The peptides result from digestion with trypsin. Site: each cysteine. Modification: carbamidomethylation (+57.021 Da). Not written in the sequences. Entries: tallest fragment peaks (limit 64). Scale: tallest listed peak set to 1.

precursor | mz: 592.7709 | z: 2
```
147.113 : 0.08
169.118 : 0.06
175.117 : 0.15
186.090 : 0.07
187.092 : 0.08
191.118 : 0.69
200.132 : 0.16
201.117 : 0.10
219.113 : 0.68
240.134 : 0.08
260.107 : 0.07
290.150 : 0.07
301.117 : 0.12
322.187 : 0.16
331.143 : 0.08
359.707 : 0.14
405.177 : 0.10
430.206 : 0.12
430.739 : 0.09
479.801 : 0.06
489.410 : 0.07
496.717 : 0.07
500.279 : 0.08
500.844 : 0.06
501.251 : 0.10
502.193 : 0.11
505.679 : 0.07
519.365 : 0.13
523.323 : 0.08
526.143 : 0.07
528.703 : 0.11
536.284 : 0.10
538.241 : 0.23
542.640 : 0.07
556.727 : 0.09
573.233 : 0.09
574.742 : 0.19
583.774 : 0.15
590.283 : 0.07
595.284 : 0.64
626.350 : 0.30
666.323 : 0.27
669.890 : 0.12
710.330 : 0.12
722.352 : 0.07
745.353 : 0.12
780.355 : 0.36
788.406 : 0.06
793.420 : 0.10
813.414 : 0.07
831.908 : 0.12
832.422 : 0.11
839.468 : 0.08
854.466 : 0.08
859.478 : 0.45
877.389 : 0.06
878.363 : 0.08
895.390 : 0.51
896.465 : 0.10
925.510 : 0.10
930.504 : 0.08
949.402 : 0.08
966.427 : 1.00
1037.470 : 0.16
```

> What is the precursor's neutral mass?
1183.527 Da, which is the difference m/z − 1.00728 multiplied by 2.

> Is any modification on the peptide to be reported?
No modifications to list.

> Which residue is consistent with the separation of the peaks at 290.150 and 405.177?
They sit 115.027 apart, and that matches aspartate (D) (residue mass 115.027).

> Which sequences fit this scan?
FAADNAGSEFR
How sure: high
Competing matches: none

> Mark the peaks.
175.12 y1; 191.12 a2; 219.11 b2; 290.15 b3; 301.12 int. ADN; 322.19 y2; 405.18 b4; 502.19 b5-NH3; 573.23 b6-NH3; 595.28 y5; 666.32 y6; 878.36 y8-NH3; 895.39 y8; 949.40 y9-NH3; 966.43 y9; 1037.47 y10

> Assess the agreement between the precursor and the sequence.
Using the theoretical m/z of 592.7702, one obtains an error of +1.2 ppm.

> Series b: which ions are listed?
b2, b3 and b4.

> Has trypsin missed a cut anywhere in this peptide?
It has none.

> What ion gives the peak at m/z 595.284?
The peak at m/z 595.284 is the ion y5, which here means the last 5 residues (GSEFR), charge 1+.